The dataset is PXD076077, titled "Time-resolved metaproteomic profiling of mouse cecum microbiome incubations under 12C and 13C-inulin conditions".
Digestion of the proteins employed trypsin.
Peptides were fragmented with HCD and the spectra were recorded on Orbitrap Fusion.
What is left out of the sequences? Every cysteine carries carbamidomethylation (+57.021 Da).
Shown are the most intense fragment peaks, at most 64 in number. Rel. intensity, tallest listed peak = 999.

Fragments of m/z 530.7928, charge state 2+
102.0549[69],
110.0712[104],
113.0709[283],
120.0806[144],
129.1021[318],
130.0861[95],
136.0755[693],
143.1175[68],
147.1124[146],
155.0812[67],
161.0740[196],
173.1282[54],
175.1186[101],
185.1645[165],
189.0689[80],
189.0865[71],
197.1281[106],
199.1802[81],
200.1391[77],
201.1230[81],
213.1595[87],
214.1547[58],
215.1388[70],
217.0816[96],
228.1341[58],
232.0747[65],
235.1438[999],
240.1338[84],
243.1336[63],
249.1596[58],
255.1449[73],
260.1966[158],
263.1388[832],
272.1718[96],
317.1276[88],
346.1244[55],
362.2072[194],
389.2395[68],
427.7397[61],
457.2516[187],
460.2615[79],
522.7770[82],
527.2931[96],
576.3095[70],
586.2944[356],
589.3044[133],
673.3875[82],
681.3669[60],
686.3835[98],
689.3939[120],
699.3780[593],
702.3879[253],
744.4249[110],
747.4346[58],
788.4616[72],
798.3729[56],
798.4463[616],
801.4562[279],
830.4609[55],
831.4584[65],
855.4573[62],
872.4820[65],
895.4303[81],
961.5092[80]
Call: VYVLEANPR - very high
Precursor error: -0.2 ppm
Precursor neutral mass: 1059.571 Da
Residues whose order the peaks leave open: A6-N7
Ion assignments: a2+ (235.1438); b2+ (263.1388); imm Y (136.0755); y7+ (798.4463); y6+ (699.3780); y5+ (586.2944); b3+ (362.2072); y4+ (457.2516); int. VL-CO (185.1645); y1+ (175.1186); y2+ (272.1718); int. VL (213.1595); y8+ (961.5092); y2-NH3+ (255.1449); int. LE-CO (215.1388); imm E (102.0549); int. LE (243.1336); y6-H2O+ (681.3669)